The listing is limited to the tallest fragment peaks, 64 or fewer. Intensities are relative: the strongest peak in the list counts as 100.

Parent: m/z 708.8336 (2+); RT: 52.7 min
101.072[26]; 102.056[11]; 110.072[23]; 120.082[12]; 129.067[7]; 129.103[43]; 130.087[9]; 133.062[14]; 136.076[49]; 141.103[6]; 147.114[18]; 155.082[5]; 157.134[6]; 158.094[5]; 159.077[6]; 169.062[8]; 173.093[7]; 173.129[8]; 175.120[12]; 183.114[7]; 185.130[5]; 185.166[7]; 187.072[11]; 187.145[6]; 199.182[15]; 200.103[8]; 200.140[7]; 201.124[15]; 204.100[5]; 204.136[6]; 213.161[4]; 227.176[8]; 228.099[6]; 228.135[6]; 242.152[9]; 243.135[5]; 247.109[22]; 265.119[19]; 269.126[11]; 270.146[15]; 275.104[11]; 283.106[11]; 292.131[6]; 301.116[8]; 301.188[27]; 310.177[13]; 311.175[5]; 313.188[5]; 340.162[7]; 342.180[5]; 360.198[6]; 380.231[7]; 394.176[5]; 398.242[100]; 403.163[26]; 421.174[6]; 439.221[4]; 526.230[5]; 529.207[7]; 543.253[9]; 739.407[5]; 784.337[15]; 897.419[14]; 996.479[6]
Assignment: EYQVLSEEEYK - very strong
Precursor error: +4.9 ppm | Share of listed intensity explained: 34% | Backbone bonds with an ion: 6 of 10 | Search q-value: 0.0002 | Source protein: DNA-directed RNA polymerase subunit beta' (rpoC, Q1Q127) | Position in protein: 151-161 | Measured neutral mass: 1415.653 Da | Stretches of unproven order: E1-Q3, S6-E8
Labelled peaks: 147.114 is y1, 310.177 is y2, 439.221 is y3, 784.337 is y6, 897.419 is y7, 421.174 is b3, 129.103 is y1-H2O, 130.087 is y1-NH3, 275.104 is b2-H2O, 403.163 is b3-H2O, 102.056 is a1, 265.119 is a2, 101.072 is imm Q, 136.076 is imm Y

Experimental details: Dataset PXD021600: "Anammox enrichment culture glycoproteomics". The study covers Candidatus Kuenenia stuttgartensis and Candidatus Brocadia sapporoensis. The sample: material: enrichment culture biomass. Proteins were cut into peptides with trypsin. Fragment spectra were generated by HCD and measured on Q Exactive.